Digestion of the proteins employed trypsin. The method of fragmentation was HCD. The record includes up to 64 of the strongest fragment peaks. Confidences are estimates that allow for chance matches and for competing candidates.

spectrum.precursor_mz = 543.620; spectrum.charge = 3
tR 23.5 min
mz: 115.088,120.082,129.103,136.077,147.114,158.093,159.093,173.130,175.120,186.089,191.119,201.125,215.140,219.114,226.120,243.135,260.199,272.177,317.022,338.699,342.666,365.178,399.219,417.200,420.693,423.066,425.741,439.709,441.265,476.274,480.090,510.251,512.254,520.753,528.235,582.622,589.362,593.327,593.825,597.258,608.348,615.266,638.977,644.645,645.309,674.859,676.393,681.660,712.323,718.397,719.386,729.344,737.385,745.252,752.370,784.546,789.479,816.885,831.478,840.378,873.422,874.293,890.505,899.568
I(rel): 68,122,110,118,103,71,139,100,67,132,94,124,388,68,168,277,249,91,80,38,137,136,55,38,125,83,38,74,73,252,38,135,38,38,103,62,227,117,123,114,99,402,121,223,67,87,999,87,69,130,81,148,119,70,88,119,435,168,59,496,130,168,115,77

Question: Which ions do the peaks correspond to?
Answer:
mz,ion
147.114,y1
260.199,y2
476.274,y4
589.362,y5
676.393,y6
338.699,y6^2
789.479,y7
528.235,b5
615.266,b6
712.323,b7
840.378,b8
129.103,y1-18
597.258,b6-18
417.200,SITD internal

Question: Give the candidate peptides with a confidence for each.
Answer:
* SPVEDSPQISITDIK | 0.99

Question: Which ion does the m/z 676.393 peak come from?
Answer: The annotation at m/z 676.393 is y6, which stands for the last 6 residues (SITDIK), charge 1+.